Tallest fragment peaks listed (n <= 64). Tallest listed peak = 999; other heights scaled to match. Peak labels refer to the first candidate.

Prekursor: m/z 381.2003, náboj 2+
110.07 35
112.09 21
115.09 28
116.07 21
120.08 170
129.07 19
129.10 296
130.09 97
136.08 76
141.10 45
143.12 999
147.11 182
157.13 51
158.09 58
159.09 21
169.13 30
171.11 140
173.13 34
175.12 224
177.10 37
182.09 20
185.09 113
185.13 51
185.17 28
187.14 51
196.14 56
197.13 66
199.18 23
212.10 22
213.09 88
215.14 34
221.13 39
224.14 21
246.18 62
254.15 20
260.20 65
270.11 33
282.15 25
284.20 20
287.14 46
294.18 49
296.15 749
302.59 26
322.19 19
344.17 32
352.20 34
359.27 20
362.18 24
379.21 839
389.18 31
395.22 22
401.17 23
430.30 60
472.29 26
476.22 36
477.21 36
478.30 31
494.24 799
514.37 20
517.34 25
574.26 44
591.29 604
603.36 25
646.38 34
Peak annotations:
175.12 → y1 +R
322.19 → y2 +F
379.21 → y3 +G
494.24 → y4 +D
591.29 → y5 +P
296.15 → y5^2+
171.11 → b2 +GI
158.09 → y1-NH3
362.18 → y3-NH3
477.21 → y4-NH3
574.26 → y5-NH3
287.14 → y5-H2O^2+
344.17 → y6-NH3^2+
143.12 → a2
185.09 → int. PD-CO
213.09 → int. PD
270.11 → int. PDG
112.09 → R-NH3 immonium
120.08 → F immonium
Candidate sequences:
1. GIPDGFR | secure
Mods: none; Molecular formula: C34H52N10O10; Share of listed intensity explained: 71%; Bond coverage: 5 of 6; Species: Tenebrio molitor; Observed mass: 760.386 Da; Order taken from the database: G1-I2

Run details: The sample was prepared from Tenebrio molitor. The sample: material: ovary; time: 1 days post-eclosion. Digestion of the proteins employed trypsin. Fragmentation was carried out by HCD, with Q Exactive HF as the instrument.